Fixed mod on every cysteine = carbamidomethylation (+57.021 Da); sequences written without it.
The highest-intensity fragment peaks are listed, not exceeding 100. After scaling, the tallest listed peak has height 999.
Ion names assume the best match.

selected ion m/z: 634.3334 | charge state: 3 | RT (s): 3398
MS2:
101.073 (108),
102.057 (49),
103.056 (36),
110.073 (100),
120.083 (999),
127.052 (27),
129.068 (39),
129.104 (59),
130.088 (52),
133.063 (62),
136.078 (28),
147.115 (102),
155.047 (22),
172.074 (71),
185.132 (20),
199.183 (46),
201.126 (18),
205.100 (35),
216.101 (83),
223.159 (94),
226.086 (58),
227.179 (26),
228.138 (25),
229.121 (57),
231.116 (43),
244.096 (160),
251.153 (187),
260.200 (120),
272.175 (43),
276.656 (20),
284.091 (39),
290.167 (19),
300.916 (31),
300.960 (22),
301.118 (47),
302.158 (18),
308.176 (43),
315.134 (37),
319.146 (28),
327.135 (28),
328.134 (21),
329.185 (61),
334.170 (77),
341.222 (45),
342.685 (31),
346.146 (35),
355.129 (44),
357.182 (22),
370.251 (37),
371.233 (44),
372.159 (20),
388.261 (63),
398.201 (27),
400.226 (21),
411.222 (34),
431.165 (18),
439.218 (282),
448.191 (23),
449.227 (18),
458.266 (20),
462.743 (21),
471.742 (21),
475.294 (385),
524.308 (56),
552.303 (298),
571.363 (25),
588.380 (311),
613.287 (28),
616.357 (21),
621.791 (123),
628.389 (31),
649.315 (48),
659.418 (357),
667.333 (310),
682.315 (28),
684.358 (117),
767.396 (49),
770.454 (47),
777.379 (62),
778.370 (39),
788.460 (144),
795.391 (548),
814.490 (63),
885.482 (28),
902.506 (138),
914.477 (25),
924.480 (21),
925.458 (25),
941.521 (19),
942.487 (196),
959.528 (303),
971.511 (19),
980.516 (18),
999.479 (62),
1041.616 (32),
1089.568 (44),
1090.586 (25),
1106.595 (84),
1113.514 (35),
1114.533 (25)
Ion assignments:
immonium F: 120.08
b7: 795.39
y4: 475.29
y6: 659.42
y5: 588.38
b6: 667.33
y9: 959.53
b5: 552.30
b4: 439.22
b2: 251.15
internal-DQ: 244.10
y7: 788.46
y8: 902.51
b11^2+: 621.79
y2: 260.20
immonium Q: 101.07
y1: 147.12
immonium H: 110.07
a2: 223.16
y10: 1106.60
internal-SQ: 216.10
b6^2+: 334.17
internal-GN: 172.07
y3: 388.26
b7-H2O: 777.38
b9: 999.48
internal-LSQ: 329.19
y1-H2O: 129.10
internal-LD: 229.12
a5: 524.31
y1-NH3: 130.09
a7: 767.40
immonium E: 102.06
b6-H2O: 649.32
internal-GNE: 301.12
y7-H2O: 770.45
y3-NH3: 371.23
y10-NH3: 1089.57
b3: 308.18
b7-NH3: 778.37
internal-NEA: 315.13
y3-H2O: 370.25
internal-FG: 205.10
a4: 411.22
y8-NH3: 885.48
internal-FGN: 319.15
b7^2+: 398.20
internal-DQFG: 448.19
internal-LDQ: 357.18
internal-ALSQ: 400.23
b5^2+: 276.66
internal-GNEA: 372.16
y4-NH3: 458.27
internal-AL: 185.13
b3-H2O: 290.17
y9-H2O: 941.52
internal-LS: 201.13
internal-LGM: 302.16
Likeliest peptide: HLGMLDQFGNEALSQLK (almost certain)
Molecular formula: C83H133N23O26S
Calculated mass: 1899.9513 Da
Precursor error: +14.2 ppm
Intensity explained: 81%
Source protein: DNA repair protein RecN (recN, A0A7Z8G4F2)
Organism: Carnobacterium divergens
Neutral mass: 1899.978 Da

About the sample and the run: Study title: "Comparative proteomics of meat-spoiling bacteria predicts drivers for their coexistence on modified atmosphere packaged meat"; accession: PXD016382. Sample details: material: bacterial cells; medium: meat simulation medium; time: exponential growth phase. enzyme=trypsin. Acquisition details: instrument Q Exactive HF-X, fragmentation HCD.